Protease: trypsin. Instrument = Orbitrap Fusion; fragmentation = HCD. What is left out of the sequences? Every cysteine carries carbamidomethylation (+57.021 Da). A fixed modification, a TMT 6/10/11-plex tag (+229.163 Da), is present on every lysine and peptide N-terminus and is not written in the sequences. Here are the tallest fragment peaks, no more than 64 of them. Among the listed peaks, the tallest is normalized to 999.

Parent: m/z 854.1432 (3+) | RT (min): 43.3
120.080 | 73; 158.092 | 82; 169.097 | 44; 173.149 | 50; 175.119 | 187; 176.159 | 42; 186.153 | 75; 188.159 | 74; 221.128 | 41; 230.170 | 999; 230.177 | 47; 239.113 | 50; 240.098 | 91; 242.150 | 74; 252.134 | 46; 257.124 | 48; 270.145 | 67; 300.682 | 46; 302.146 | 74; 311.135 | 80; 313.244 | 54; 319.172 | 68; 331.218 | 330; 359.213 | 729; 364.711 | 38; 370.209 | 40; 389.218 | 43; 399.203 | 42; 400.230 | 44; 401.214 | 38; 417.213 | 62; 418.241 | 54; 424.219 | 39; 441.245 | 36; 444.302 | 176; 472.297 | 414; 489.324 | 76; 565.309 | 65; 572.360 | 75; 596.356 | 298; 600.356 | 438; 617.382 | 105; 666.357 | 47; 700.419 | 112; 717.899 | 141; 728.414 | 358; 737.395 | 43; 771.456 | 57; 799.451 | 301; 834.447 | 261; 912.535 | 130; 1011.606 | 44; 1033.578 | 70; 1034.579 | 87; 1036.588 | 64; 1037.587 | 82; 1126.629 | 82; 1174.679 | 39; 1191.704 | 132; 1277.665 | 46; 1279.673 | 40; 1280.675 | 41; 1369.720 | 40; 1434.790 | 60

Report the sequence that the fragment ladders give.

The neutral mass is 2559.408 Da for the 3+ precursor at m/z 854.1432.

The y ions, taken from the C-terminus, build up from water plus a proton (19.018):
y1 175.119: +156.101 = R
y3 319.172: +144.053 = a gap consistent with G + S
y4 418.241: +99.069 = V
y5 565.309: +147.068 = F
y6 666.357: +101.048 = T
y7 737.395: +71.038 = A
y8 834.447: +97.052 = P
y9 1191.704: +357.257 = K(+229.16)
y ion 1434.790: +243.086 = a gap consistent with D + Q, or E + N, or G + W
Gap between the last y ion and the whole peptide (MH+): 1125.63 = unidentified residues

With a proton (1.007) as the starting point, the b ladder from the N-terminus reads:
b1 359.213: +358.206 = E with the terminal +229.16
b2 472.297: +113.084 = L/I
b3 600.356: +128.059 = Q
b4 728.414: +128.058 = Q
b5 799.451: +71.037 = A
b6 912.535: +113.084 = L/I
b7 1011.606: +99.071 = V
b8 1126.629: +115.023 = D
b ion 1369.720: +243.091 = a gap consistent with D + Q, or E + N, or G + W

From these steps alone: ELQQALVD[243.091]KPATFV[144.053]R. Mass does not tell L from I, so L stands for either.

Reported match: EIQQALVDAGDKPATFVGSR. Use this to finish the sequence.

Gap 243.091 -> AGD (243.086)
Gap 144.053 -> GS (144.053)
The whole peptide comes to 2559.406 Da, against 2559.408 measured.

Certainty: high, 99%
Assignments: 230.17: whole tag | 359.21: b1 | 600.36: b3 | 472.30: b2 | 728.41: b4 | 331.22: a1 | 799.45: b5 | 596.36: y9(2+) | 834.45: y8 | 175.12: y1 | 444.30: a2 | 717.90: y12(2+) | 1191.70: y9 | 912.54: b6 | 700.42: a4 | 158.09: y1-NH3 | 1126.63: b8 | 572.36: a3 | 242.15: internal IQ | 302.15: y3-NH3 | 120.08: imm. F | 319.17: y3 | 270.15: internal PAT | 565.31: y5 | 417.21: internal PATF | 1434.79: y12 | 771.46: a5 | 418.24: y4 | 257.12: internal QQ | 666.36: y6 | 252.13: internal PAT-H2O | 400.23: y4-H2O | 1011.61: b7 | 169.10: internal PA | 737.40: y7 | 370.21: internal IQQ | 1369.72: b11 | 1174.68: y9-NH3 | 401.21: y4-NH3 | 441.25: internal IQQA